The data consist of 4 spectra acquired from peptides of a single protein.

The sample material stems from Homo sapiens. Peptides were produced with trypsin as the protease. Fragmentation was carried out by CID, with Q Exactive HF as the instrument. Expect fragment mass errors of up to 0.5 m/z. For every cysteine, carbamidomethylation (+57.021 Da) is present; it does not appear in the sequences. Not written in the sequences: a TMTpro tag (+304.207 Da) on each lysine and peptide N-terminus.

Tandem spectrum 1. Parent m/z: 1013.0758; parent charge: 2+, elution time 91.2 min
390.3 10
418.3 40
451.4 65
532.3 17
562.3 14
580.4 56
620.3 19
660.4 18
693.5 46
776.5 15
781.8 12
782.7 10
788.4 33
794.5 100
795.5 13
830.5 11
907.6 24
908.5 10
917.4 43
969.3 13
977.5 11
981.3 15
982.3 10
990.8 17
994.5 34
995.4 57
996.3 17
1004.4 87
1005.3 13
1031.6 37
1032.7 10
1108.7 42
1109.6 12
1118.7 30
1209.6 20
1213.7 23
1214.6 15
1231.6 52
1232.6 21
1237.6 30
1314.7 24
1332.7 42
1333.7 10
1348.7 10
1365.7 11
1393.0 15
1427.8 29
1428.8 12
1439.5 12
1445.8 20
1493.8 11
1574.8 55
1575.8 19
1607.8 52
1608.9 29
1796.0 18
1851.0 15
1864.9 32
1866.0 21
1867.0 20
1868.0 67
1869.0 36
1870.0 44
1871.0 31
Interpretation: INQQENSLTLEK 0.99
Assigned peaks: y4 (794.5); prec-H2O(2+) (1004.4); y1 (451.4); y2 (580.4); b11 (1574.8); b8 (1231.6); y11 (1607.8); y3 (693.5); b5 (917.4); y7 (1108.7); b9 (1332.7); b1 (418.3); b6 (1031.6); y6 (994.5); b4 (788.4); y8 (1237.6); b7 (1118.7); y11 isotope (1608.9); b10-H2O (1427.8); y5 (907.6); b9-H2O (1314.7); b8-H2O (1213.7); b8 isotope (1232.6); b10 (1445.8); b11 isotope (1575.8); b3 (660.4); b2 (532.3); y4-H2O (776.5); y2-H2O (562.3); y4 isotope (795.5); y7 isotope (1109.6); b10-H2O isotope (1428.8); y10 (1493.8); y6-NH3 (977.5); y9 (1365.7); a1 (390.3); b6 isotope (1032.7); b9 isotope (1333.7); y5 isotope (908.5); y9-NH3 (1348.7)

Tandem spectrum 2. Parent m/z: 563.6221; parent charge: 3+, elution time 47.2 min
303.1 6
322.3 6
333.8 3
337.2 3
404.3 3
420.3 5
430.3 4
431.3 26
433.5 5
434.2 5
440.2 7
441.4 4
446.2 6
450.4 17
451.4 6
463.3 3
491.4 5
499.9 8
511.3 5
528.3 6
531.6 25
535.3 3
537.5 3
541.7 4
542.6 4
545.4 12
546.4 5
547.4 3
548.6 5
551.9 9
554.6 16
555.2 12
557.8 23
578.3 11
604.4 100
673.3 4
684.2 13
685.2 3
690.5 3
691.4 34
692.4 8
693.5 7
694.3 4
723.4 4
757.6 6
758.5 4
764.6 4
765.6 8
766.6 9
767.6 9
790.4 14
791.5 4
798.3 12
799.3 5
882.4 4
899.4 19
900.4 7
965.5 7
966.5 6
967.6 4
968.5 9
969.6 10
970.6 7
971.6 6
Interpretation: DASLVTNEDHQR 0.99
Assigned peaks: b4 (691.4); prec-H2O(3+) (557.8); y7 (899.4); y7(2+) (450.4); b5 (790.4); y5 (684.2); y6 (798.3); y4 (555.2); b3 (578.3); b4 isotope (692.4); y8(2+) (499.9); y3 (440.2); y7 isotope (900.4); y2 (303.1); b6(2+) (446.2); b1 (420.3); y6 isotope (799.3); b4-H2O (673.3); b5 isotope (791.5); y5 isotope (685.2); a2 (463.3)

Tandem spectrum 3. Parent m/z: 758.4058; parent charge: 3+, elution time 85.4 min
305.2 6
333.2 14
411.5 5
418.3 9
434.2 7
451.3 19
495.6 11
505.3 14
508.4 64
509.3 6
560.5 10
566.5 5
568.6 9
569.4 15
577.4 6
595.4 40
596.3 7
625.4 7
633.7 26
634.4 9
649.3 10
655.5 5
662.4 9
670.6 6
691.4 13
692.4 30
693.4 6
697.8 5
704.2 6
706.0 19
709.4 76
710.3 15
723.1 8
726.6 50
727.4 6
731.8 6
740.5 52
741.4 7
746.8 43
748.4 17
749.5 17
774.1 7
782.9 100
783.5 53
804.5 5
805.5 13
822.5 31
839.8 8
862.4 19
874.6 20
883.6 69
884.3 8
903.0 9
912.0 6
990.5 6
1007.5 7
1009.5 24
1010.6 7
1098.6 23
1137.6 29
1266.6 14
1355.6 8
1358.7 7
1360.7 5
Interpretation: ESQVNFQEGQLNSGK 0.99
Assigned peaks: b11(2+) (782.9); y4 (709.4); b13(2+) (883.6); y2 (508.4); b10(2+) (726.6); y3 (595.4); y5 (822.5); y4-NH3 (692.4); b7 (1137.6); b8(2+) (633.7); b6 (1009.5); b13-H2O(2+) (874.6); b5 (862.4); y1 (451.3); b4 (748.4); b7(2+) (569.4); y4 isotope (710.3); b6(2+) (505.3); b8 (1266.6); y4-H2O (691.4); y5-NH3 (805.5); b3 (649.3); b7-H2O(2+) or y8-NH3(2+) (560.5); b9(2+) (662.4); b14-H2O(2+) (903.0); b12(2+) (839.8); b11-H2O(2+) (774.1); y7 (1007.5); b6 isotope (1010.6); y3 isotope (596.3); y2 isotope (509.3); y3-H2O (577.4); y7-NH3 (990.5); y4-NH3 isotope (693.4)

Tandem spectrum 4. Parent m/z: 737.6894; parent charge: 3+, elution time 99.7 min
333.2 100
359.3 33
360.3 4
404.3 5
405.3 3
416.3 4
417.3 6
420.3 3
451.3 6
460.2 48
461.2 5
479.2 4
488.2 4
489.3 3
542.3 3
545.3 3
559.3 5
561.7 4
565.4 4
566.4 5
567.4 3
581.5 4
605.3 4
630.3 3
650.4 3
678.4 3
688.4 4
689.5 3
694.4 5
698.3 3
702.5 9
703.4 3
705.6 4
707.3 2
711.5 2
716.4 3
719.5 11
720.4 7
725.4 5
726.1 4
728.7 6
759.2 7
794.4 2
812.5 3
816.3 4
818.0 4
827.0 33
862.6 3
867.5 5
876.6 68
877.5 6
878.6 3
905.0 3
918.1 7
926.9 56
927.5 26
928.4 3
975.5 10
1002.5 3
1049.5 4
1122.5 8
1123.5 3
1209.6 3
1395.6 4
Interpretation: DFSASYFSGEQEVTPSR 0.99
Assigned peaks: b13(2+) (876.6); b14(2+) (926.9); y4 (460.2); b12(2+) (827.0); y3 (359.3); b6 (975.5); b7 (1122.5); y5 (559.3); y4 isotope (461.2); b4 (725.4); b8(2+) (605.3); b10 (1395.6); y6 (688.4); y3 isotope (360.3); b5 (812.5); y9 (1002.5); b10(2+) (698.3); b7 isotope (1123.5); y10(2+) (545.3); y5-NH3 (542.3); b1 (420.3); b8 (1209.6); b5-H2O (794.4); b4-H2O (707.3)

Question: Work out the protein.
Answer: Centromere protein F (CENPF, P49454).